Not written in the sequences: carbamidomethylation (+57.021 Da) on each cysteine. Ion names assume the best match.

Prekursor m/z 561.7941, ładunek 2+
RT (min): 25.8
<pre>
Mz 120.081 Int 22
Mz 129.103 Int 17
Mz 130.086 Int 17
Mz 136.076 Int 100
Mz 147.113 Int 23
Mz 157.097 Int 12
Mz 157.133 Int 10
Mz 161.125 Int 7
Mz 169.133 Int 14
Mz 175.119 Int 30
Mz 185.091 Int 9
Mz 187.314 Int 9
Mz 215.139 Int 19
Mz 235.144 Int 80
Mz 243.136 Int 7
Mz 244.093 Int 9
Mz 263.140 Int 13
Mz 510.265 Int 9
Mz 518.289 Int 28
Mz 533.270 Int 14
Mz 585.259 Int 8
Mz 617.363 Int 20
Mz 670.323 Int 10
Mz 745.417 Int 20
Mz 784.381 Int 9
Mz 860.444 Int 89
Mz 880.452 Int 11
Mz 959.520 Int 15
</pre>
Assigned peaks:
175.119: y1+ +R
518.289: y4+ +TLE
617.363: y5+ +V
745.417: y6+ +Q
860.444: y7+ +D
959.520: y8+ +V
263.140: b2+ +YV
235.144: a2+
215.139: internal-TL
243.136: internal-LE
244.093: internal-DQ
136.076: imm Y
Shortlist:
1. YVDQVTLER (prob. 99%)
Formula: C49H79N13O17
Calculated mass: 1121.5717 Da
Intensity explained: 68%
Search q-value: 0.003
Neutral mass: 1121.574 Da
Cleavage: one end was not made by the enzyme

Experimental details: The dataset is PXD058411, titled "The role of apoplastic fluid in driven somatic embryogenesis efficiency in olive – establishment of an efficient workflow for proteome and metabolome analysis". The biological source of the sample is Olea europaea subsp. europaea. Cleaved with trypsin. Measurements were performed with Orbitrap Exploris 240 as the instrument.